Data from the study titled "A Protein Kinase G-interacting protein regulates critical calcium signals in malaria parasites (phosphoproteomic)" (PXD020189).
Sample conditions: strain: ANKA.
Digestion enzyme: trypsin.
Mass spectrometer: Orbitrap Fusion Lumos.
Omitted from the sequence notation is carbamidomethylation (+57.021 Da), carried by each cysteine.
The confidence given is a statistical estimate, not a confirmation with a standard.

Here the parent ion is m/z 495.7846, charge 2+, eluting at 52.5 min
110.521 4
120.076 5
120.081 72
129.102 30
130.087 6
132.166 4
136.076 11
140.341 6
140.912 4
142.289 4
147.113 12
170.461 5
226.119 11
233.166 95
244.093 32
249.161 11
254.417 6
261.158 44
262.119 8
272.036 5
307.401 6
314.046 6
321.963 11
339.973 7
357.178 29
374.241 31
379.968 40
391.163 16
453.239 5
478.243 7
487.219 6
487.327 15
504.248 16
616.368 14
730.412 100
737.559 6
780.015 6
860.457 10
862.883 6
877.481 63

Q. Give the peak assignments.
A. 147.113 -> y1 +K, 374.241 -> y3 +LN, 487.327 -> y4 +I, 616.368 -> y5 +E, 877.481 -> y7 +FN, 261.158 -> b2 +IF, 504.248 -> b4 +NE, 730.412 -> b6 +IL, 129.102 -> y1-H2O, 130.087 -> y1-NH3, 860.457 -> y7-NH3, 487.219 -> b4-NH3, 233.166 -> a2, 244.093 -> internal NE, 262.119 -> internal FN, 357.178 -> internal NEI, 391.163 -> internal FNE, 120.081 -> imm(F)

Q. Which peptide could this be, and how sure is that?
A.
#1 IFNEILNK (confidence 0.99)

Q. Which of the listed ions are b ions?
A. b2, b4 and b6.

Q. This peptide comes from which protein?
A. Uncharacterized protein (PBANKA_1454600, A0A509AR89), residues 817 to 824.

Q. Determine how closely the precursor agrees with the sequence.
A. Expected m/z 495.7846; deviation +0.1 ppm.